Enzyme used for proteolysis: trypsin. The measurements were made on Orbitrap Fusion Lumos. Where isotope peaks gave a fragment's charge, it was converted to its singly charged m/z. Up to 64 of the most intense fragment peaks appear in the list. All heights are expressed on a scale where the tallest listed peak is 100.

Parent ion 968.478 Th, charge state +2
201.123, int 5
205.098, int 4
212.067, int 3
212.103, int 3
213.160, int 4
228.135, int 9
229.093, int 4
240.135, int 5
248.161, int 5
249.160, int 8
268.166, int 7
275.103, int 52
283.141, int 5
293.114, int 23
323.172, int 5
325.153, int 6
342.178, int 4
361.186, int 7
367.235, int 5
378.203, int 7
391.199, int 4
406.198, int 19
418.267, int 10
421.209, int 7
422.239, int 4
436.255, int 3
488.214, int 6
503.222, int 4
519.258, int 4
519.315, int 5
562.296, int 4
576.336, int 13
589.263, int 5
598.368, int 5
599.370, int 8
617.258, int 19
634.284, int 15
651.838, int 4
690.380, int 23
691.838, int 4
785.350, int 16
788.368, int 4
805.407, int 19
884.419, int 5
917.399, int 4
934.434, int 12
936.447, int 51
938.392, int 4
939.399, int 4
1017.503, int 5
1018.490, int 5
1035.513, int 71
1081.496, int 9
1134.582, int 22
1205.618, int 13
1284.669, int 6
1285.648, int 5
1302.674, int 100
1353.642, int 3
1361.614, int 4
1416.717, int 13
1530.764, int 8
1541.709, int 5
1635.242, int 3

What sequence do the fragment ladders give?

For precursor m/z 968.478 and charge 2+: neutral mass 1934.941 Da.

Series: y; read from: C-terminus; start: water plus a proton (19.018):
y2 248.161: +229.143 = possibly K + T
y4 418.267: +170.106 = possibly A + V, or G + L/I
y5 519.315: +101.048 = T
y6 576.336: +57.021 = G
y7 690.380: +114.044 = N
y8 805.407: +115.027 = D
y9 936.447: +131.040 = M
y10 1035.513: +99.066 = V
y11 1134.582: +99.069 = V
y12 1205.618: +71.036 = A
y13 1302.674: +97.056 = P
y14 1416.717: +114.043 = N
y15 1530.764: +114.047 = N
From the last y ion to the intact peptide (MH+): 405.18 = a stretch that the mass alone does not identify

b-ion ladder, read starting at the N-terminus, from a single proton (1.007):
b2 293.114: +292.107 = possibly E + Y
b3 406.198: +113.084 = L/I
b5 634.284: +228.086 = possibly M + P, or N + N

These singly charged ions give only part of the sequence: (292.107 Da)LNNPAVVMDNGT(170.106 Da)(229.143 Da). L stands for leucine or isoleucine, which have the same mass.

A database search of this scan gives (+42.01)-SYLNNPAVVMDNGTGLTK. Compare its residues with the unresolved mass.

Gap 292.107 -> (+42.01)-SY (292.106)
Gap 170.106 -> GL (170.106)
Gap 229.143 -> TK (229.143)
Calculated mass 1934.941 Da; observed 1934.941 Da.

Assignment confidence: 99%
Identified fragments: 1302.674 (y13) | 1035.513 (y10) | 275.103 (b2-18) | 936.447 (y9) | 293.114 (b2) | 690.380 (y7) | 1134.582 (y11) | 617.258 (b5-17) | 406.198 (b3) | 805.407 (y8) | 785.350 (b7-17) | 634.284 (b5) | 1205.618 (y12) | 576.336 (y6) | 1416.717 (y14) | 418.267 (y4) | 228.135 (internal LN) | 1530.764 (y15) | 268.166 (internal PAV) | 378.203 (a3) | 1284.669 (y13-18) | 884.419 (b8-17) | 1017.503 (y10-18) | 248.161 (y2) | 1285.648 (y13-17) | 519.315 (y5) | 1018.490 (y10-17) | 283.141 (internal NPA) | 367.235 (internal PAVV) | 229.093 (internal NN) | 391.199 (internal YLN) | 651.838 (y13^2) | 342.178 (internal LNN) | 212.103 (internal NP)